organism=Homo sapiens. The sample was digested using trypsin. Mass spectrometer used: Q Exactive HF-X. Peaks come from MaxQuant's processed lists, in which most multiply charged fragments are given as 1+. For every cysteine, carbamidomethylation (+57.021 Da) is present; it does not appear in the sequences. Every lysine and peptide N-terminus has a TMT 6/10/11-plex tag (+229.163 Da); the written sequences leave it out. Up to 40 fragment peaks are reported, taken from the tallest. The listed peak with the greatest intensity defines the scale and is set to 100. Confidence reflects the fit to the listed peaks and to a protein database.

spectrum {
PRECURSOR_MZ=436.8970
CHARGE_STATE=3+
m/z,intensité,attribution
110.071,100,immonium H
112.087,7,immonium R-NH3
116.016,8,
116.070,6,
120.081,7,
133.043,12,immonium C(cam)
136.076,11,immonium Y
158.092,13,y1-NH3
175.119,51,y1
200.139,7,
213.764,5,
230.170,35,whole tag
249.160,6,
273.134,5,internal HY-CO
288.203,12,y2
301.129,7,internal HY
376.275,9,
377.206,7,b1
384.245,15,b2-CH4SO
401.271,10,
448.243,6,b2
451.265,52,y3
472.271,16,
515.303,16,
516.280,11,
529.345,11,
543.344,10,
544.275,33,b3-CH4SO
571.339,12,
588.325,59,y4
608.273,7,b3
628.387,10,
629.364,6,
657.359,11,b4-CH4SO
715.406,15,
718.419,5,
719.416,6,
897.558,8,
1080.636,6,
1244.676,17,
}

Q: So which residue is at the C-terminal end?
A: R = arginine.

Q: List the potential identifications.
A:
1. M(ox)ACIHYLR 99%

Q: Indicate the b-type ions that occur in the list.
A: b1, b2 and b3.

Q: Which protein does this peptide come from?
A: OTU domain-containing protein 4 (OTUD4, Q01804), residues 66 to 73.